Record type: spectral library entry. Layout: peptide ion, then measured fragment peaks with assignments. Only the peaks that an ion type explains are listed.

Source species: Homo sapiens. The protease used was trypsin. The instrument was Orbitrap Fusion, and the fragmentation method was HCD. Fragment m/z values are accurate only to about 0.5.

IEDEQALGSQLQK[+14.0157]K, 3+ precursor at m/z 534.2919
129.12 758 [y1-H2O]
147.08 243 [y1]
215.12 831 [a2]
243.15 363 [b2]
289.16 232 [y2]
358.29 112 [b3]
417.39 298 [y3]
458.20 118 [y8++]
494.06 126 [y9++]
530.38 145 [y4]
613.48 215 [y11-H2O++]
622.59 444 [y11++]
658.49 167 [y5]
680.03 906 [y12++]
735.60 346 [y13-H2O++]
744.60 427 [y13++]
745.49 278 [y6]
802.52 999 [y7]
803.54 312 [y7 isotope]
915.57 643 [y8]
916.62 218 [y8 isotope]
986.68 486 [y9]
987.71 272 [y9 isotope]
1114.76 130 [y10]
Estimated confidence: very likely, 90%

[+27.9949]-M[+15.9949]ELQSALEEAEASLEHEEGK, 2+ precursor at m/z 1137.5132
129.14 571 [y1-H2O]
176.04 454 [b1]
204.12 490 [y2]
305.06 950 [b2]
333.13 446 [y3]
418.16 999 [b3]
462.24 370 [y4]
599.32 917 [y5]
786.07 376 [y14++]
Estimated confidence: very likely, 90%